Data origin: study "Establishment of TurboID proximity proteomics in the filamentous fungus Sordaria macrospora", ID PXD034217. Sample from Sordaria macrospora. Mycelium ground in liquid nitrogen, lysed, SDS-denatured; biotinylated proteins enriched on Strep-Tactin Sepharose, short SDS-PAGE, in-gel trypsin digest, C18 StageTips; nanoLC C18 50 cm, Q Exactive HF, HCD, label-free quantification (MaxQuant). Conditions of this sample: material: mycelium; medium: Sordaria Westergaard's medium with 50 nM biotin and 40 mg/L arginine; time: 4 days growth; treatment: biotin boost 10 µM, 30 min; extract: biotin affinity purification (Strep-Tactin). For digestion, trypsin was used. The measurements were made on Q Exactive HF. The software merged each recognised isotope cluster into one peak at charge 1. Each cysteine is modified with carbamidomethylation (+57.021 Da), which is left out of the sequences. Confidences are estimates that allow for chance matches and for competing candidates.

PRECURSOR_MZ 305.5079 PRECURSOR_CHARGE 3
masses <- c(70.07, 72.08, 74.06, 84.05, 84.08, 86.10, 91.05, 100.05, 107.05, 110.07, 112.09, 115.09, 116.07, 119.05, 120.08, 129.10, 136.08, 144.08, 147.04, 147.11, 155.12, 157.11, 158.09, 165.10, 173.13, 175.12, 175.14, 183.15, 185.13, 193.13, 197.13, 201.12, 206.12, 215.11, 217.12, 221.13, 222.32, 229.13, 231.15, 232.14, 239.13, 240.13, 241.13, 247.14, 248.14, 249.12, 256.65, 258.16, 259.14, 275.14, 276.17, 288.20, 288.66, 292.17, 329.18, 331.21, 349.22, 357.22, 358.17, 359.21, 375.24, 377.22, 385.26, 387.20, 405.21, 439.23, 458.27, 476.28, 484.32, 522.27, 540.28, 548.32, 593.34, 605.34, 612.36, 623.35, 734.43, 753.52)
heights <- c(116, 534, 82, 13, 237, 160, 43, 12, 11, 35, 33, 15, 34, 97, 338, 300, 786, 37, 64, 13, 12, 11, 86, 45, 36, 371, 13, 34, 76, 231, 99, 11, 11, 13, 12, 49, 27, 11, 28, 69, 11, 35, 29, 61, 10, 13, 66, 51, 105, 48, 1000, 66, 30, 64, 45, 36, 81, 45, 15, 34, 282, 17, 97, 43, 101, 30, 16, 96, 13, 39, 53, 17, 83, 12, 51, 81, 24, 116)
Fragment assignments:
* 72.08 = immonium V
* 74.06 = immonium T
* 84.08 = immonium K-NH3
* 112.09 = immonium R-NH3
* 120.08 = immonium F
* 136.08 = immonium Y
* 157.11 = y1-H2O
* 158.09 = y1-NH3
* 173.13 = int(TV-CO)
* 175.12 = y1
* 201.12 = int(TV)
* 221.13 = int(FT-CO)
* 249.12 = int(FT)
* 259.14 = y2-NH3
* 275.14 = b2-NH3
* 276.17 = y2
* 292.17 = b2
* 357.22 = y3-H2O
* 375.24 = y3
* 439.23 = b3
* 458.27 = y4-H2O
* 476.28 = y4
* 540.28 = b4
* 605.34 = y5-H2O
* 623.35 = y5
Peptide: YKFTVTR
Reliability: firm, 99%
Mods: none
Theoretical neutral mass: 913.5022 Da
Backbone bonds with an ion: 5 of 6
Protein: Biotin carboxylase (SMACR_09567, A0A8S8ZG96)
Taxon: Sordaria macrospora
Order not shown by the fragments: Y1-K2